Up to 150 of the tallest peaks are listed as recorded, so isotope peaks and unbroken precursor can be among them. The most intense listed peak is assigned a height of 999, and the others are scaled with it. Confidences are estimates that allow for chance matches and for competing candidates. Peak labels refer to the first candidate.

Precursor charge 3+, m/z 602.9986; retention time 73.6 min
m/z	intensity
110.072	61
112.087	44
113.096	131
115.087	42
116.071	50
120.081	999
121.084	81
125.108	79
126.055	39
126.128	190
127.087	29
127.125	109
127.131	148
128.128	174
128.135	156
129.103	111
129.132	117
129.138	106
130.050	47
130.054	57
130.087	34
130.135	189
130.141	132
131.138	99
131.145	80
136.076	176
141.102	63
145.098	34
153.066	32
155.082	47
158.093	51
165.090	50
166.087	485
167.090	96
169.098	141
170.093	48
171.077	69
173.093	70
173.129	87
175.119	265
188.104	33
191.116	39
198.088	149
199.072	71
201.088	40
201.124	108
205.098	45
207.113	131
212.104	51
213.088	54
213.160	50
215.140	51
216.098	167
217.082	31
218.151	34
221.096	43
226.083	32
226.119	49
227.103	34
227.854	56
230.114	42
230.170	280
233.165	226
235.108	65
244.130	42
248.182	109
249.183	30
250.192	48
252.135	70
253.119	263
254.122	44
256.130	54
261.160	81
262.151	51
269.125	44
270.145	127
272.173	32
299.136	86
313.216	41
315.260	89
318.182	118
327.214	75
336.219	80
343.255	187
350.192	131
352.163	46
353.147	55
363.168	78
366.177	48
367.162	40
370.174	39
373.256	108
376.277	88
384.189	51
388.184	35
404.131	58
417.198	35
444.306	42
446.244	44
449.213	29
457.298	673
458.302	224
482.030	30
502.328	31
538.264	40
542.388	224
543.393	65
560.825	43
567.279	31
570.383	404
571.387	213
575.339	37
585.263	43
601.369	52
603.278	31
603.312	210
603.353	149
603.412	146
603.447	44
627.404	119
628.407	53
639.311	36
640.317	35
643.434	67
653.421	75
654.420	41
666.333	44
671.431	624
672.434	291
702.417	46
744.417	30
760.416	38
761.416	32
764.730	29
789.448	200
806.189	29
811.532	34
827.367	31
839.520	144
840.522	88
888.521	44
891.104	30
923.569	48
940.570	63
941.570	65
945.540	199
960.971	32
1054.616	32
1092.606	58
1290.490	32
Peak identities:
- 120.081: immonium F
- 121.084: immonium F isotope
- 126.128: reporter ion
- 127.125: reporter ion
- 127.131: reporter ion
- 128.128: reporter ion
- 128.135: reporter ion
- 129.132: reporter ion
- 129.138: reporter ion
- 130.135: reporter ion
- 130.141: reporter ion
- 131.138: reporter ion
- 131.145: reporter ion
- 141.102: int PA-CO
- 145.098: int AT-CO
- 155.082: int AT-H2O
- 166.087: y1
- 167.090: y1 isotope
- 169.098: int PA
- 173.093: int AT
- 173.129: int TV-CO
- 188.104: int TN-CO
- 198.088: int TN-H2O
- 201.124: int TV
- 215.140: int IT
- 216.098: int TN
- 230.170: whole tag
- 235.108: y2-H2O
- 252.135: int TPA-H2O
- 253.119: y2
- 254.122: y2 isotope
- 270.145: int TPA
- 315.260: a1
- 343.255: b1
- 363.168: y3-H2O
- 384.189: int PATN
- 388.184: int ATNT
- 457.298: b2
- 458.302: b2 isotope
- 542.388: a3
- 543.393: a3 isotope
- 570.383: b3
- 571.387: b3 isotope
- 643.434: a4
- 653.421: b4-H2O
- 654.420: b4-H2O isotope
- 671.431: b4
- 672.434: b4 isotope
- 811.532: a6
- 839.520: b6
- 840.522: b6 isotope
- 940.570: b7
- 941.570: b7 isotope
- 1054.616: b8
Rank 1: (+229.16)-LNITPATNTATVQSF, 0.99
Modifications: a TMT 6/10/11-plex tag on the N-terminus; Precursor mass error: +0.7 ppm; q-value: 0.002; From protein: Lamin Dm0 (Lam, P08928); Species: Drosophila melanogaster

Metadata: In terms of species, the sample is from Drosophila melanogaster. Recorded for this sample: extract: iPOND streptavidin pull-down of EdU-labelled nascent chromatin; multiplexed conditions: EdU pulse and thymidine chase replicates. The enzyme used for digestion was trypsin. Fragmentation by HCD.